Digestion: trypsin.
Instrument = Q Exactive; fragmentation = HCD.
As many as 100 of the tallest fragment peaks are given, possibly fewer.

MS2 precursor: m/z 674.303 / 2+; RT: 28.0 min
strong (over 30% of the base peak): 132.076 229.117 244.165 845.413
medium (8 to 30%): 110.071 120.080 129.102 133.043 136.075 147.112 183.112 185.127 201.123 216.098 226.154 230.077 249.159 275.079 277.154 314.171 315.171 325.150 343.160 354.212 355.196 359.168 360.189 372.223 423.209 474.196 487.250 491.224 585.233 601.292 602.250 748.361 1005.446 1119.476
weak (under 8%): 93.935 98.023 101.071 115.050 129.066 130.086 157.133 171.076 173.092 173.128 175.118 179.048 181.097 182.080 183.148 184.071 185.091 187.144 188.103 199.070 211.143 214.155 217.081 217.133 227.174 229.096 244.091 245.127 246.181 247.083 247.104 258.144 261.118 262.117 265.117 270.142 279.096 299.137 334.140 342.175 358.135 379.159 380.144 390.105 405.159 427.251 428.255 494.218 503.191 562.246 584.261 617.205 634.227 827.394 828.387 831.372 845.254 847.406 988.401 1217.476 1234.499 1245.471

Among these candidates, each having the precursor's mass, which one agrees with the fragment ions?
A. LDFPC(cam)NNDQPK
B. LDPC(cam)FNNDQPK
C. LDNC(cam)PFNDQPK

C: LDNC(cam)PFNDQPK. Tally of matched b and y ions: 8 for A, 8 for B and 13 for C.

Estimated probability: 0.99
Fragment ions:
845.413	y7
244.165	y2
229.117	b2
201.123	a2
343.160	b3
474.196	int(PFND)
355.196	y3-NH3
133.043	immonium C(cam)
216.098	int(DQ-CO)
748.361	y6
601.292	y5
147.112	y1
120.080	immonium F
129.102	y1-H2O
423.209	y7++
275.079	int(NC(cam))
230.077	int(DN)
1005.446	y8
354.212	y3-H2O
325.150	b3-H2O
487.250	y4
372.223	y3
226.154	y2-H2O
1119.476	y9
359.168	int(PFN)
217.133	int(PF-CO)
244.091	int(DQ)
390.105	int(DNC(cam))
828.387	y7-NH3
101.071	immonium Q
245.127	int(PF)
584.261	y5-NH3
358.135	int(NDQ)
247.083	int(NC(cam)-CO)
130.086	y1-NH3
262.117	int(FN)
405.159	int(C(cam)PF)
1217.476	y10-NH3
503.191	b4
494.218	y8-H2O++